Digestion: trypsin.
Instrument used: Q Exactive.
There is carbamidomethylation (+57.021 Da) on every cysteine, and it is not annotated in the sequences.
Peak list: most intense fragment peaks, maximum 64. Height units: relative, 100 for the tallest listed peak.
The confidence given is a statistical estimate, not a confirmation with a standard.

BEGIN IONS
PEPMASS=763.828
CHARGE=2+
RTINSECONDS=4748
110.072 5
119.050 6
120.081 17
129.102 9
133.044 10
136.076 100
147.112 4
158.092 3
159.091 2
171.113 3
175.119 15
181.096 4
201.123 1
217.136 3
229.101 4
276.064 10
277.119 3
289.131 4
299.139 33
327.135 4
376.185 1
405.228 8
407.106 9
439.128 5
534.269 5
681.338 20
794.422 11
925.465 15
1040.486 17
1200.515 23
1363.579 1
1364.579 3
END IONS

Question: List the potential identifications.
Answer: YYCDMIFEVMR (prob. 99%)

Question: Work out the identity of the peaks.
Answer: [(120.081, "immonium F"), (133.044, "immonium C(cam)"), (136.076, "immonium Y"), (158.092, "y1-NH3"), (175.119, "y1"), (276.064, "int. CD"), (277.119, "int. FE"), (289.131, "y2-NH3"), (299.139, "a2"), (327.135, "b2"), (376.185, "int. FEV"), (405.228, "y3"), (407.106, "int. CDM"), (439.128, "int. YCD"), (534.269, "y4"), (681.338, "y5"), (794.422, "y6"), (925.465, "y7"), (1040.486, "y8"), (1200.515, "y9"), (1363.579, "y10")]